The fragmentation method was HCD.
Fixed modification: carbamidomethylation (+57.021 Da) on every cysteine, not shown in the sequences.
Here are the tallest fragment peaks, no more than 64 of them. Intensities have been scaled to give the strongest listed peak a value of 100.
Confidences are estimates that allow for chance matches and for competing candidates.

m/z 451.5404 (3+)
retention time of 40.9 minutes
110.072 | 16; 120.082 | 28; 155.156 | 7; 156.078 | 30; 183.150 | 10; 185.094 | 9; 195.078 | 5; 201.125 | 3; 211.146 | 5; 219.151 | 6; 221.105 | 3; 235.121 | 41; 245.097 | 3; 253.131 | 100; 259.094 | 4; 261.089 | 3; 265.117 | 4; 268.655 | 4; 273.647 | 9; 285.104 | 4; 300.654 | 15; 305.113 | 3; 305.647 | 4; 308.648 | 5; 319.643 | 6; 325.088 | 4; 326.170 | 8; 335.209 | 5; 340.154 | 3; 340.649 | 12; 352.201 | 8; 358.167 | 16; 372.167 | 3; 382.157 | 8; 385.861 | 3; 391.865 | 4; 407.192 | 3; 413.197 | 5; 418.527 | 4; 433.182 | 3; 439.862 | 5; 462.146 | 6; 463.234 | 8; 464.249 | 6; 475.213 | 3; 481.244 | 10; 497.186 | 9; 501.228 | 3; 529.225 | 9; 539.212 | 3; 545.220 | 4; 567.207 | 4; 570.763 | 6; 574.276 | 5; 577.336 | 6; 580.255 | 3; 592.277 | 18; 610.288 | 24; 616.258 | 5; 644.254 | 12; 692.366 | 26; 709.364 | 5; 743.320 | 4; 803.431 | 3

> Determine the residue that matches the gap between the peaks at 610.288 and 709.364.
The residue matching the gap of 99.076 is valine (V), residue mass 99.068.

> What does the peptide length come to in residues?
A total of 11 residues.

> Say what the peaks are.
253.13 y2
235.12 y2-H2O
156.08 y1
120.08 imm(F)
610.29 y5
592.28 y5-H2O
110.07 imm(H)
644.25 b5
481.24 y4
185.09 a2
497.19 b4
529.23 int. PM(ox)HF
382.16 int. PM(ox)H
463.23 y4-H2O
352.20 y3
570.76 y9^2+
413.20 y10^3+
616.26 a5
709.36 y6
195.08 b2-H2O
285.10 int. M(ox)H
743.32 b6
259.09 int. EE
305.65 y5^2+
245.10 int. PM(ox)
580.26 b5-CH4SO
372.17 b6^2+

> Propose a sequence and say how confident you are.
DPM(ox)HFVEEVPH, confident, 99%